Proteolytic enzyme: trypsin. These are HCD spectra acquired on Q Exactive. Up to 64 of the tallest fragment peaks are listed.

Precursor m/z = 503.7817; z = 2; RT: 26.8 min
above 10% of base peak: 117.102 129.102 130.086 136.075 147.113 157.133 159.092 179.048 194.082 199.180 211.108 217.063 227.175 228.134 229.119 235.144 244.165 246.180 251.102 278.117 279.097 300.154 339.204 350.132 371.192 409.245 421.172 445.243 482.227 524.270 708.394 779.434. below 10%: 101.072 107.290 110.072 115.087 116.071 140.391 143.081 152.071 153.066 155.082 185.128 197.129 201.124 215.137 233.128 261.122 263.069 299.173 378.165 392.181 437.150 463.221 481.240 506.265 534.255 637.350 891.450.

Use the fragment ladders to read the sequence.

The neutral mass of the precursor (m/z 503.7817, 2+) is 1005.549 Da.

Stepping through the y ions from the C-terminus, beginning from water plus a proton (19.018):
y1 147.113: +128.095 = K
y2 246.180: +99.067 = V
y3 409.245: +163.065 = Y
y4 524.270: +115.025 = D
y5 637.350: +113.080 = L/I
y6 708.394: +71.044 = A
y7 779.434: +71.040 = A
What is left from the last y ion to MH+: 227.12 = a gap, perhaps A + R, or L/I + N, or Q + V

Reading the b ions from the N-terminus, with a proton (1.007) as the start:
b2 228.134: +227.127 = a gap, perhaps A + R, or L/I + N, or Q + V
b3 299.173: +71.039 = A

Putting the steps together: <227.127>AALDYVK. This is not a full sequence. Any L could be I.

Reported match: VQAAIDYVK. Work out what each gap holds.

227.127 Da is VQ, whose residues add up to 227.127.
The peptide's calculated mass is 1005.549 Da.

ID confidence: 99%
Annotation: 147.11: y_1, 129.10: y_1-H2O, 136.08: Imm-Y, 211.11: b_2-NH3, 228.13: b_2, 130.09: y_1-NH3, 300.15: AID internal, 409.25: y_3, 524.27: y_4, 779.43: y_7, 246.18: y_2, 371.19: AAID internal, 708.39: y_6, 445.24: y_8-H2O 2+, 637.35: y_5, 506.27: y_4-H2O, 299.17: b_3, 463.22: AIDY internal, 378.17: DYV internal, 392.18: IDY internal, 101.07: Imm-Q